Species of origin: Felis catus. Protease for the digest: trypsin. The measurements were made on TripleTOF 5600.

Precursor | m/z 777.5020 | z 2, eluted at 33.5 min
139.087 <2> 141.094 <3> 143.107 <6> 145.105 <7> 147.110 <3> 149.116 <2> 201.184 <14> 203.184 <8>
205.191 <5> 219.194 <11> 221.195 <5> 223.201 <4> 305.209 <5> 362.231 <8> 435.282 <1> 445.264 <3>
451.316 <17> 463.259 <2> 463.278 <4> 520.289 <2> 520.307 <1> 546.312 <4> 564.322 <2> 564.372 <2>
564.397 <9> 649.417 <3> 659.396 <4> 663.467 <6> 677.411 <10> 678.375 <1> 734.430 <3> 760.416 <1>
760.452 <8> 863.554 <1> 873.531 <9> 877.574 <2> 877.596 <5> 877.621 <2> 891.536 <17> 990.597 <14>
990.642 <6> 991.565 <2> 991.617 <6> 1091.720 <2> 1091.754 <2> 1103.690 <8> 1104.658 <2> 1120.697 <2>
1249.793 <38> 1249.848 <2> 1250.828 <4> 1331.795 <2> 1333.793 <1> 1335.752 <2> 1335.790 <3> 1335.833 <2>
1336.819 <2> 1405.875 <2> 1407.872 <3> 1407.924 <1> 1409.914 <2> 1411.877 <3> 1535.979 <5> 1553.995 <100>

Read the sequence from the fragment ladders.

The precursor at m/z 777.5020, charge 2+, has a neutral mass of 1552.989 Da.

In the y series, reading runs from the C-terminus and begins at water plus a proton (19.018):
y1 451.316: +432.298 = K(+304.21)
y2 564.397: +113.081 = L/I
y3 663.467: +99.070 = V
y5 877.596: +214.129 = a mass that would fit L/I + T
y7 1091.720: +214.124 = a mass that would fit L/I + T
MH+ - last y ion: 462.28 = a mass that would fit A + S, or G + T, after taking off the terminal +304.21

With a proton (1.007) as the starting point, the b ladder from the N-terminus reads:
b1 362.231: +361.224 = G with the terminal +304.21
b2 463.278: +101.047 = T
b3 564.322: +101.044 = T
b4 677.411: +113.089 = L/I
b6 891.536: +214.125 = a mass that would fit L/I + T
b7 990.597: +99.061 = V
b8 1103.690: +113.093 = L/I
The gap from the last b ion to the whole peptide (MH+, less water) is 432.30, which corresponds to K(+304.21)

These steps get as far as [+304.2054]-GTTL<gap 214.125>VLK[+304.2054], leaving the gaps open. Read L as L or I.

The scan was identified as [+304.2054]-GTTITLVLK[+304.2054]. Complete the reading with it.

TL accounts for the 214.125 gap (calc. 214.132).
Whole peptide: calculated 1553.001 Da, measured 1552.989.

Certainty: firm
Annotation: 305.209 = whole tag | 362.231 = b1 | 435.282 = a2 | 445.264 = b2-H2O | 451.316 = y1 | 463.278 = b2 | 546.312 = b3-H2O | 564.322 = b3 | 564.397 = y2 | 649.417 = a4 | 659.396 = b4-H2O | 663.467 = y3 | 677.411 = b4 | 760.452 = b5-H2O | 873.531 = b6-H2O | 877.596 = y5 | 891.536 = b6 | 990.597 = b7 | 1091.720 = y7 | 1103.690 = b8 | 1553.995 = precursor